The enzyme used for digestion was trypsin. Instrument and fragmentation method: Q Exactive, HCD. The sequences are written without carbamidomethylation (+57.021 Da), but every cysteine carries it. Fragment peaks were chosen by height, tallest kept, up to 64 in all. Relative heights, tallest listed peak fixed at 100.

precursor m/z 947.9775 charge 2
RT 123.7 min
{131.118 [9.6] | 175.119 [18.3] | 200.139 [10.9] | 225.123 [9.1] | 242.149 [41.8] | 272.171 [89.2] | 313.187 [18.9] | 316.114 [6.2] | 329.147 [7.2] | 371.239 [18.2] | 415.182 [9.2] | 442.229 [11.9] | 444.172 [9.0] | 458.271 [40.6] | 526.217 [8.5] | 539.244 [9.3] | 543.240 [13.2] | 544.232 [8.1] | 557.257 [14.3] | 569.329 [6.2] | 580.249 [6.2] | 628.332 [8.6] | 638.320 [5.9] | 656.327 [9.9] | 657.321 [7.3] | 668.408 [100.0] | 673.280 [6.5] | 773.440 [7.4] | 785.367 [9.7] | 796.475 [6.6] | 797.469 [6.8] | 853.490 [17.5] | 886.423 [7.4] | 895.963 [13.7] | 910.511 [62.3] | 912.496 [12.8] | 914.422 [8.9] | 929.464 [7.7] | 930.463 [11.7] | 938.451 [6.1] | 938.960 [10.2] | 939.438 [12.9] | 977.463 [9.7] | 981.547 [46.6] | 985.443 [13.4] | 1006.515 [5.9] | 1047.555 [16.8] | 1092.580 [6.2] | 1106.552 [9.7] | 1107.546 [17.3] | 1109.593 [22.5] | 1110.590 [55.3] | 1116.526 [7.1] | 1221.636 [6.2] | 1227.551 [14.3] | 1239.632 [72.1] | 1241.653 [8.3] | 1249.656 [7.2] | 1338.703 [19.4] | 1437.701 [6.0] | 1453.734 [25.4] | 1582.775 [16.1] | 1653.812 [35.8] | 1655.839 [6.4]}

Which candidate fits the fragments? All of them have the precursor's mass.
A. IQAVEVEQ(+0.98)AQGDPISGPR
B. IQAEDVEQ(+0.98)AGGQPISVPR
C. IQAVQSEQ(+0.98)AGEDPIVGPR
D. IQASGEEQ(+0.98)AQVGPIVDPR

Answer: B
Matching the b and y ions to the spectrum gives 6 for A, 24 for B, 6 for C and 6 for D.

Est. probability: 0.99
Peak annotations:
mz,ion
175.12,y1
225.12,b2-17
242.15,b2
272.17,y2
313.19,b3
316.11,int. AED
329.15,int. QAE
371.24,y3
415.18,int. AEDV
442.23,b4
444.17,int. QAED
458.27,y4
539.24,b5-18
557.26,b5
628.33,a6
638.32,b6-18
656.33,b6
668.41,y6
785.37,b7
796.48,y7
853.49,y8
910.51,y9
981.55,y10
985.44,b9
1092.58,y11-18
1110.59,y11
1227.55,b12
1239.63,y12
1338.70,y13
1437.70,b14
1453.73,y14
1582.78,y15
1653.81,y16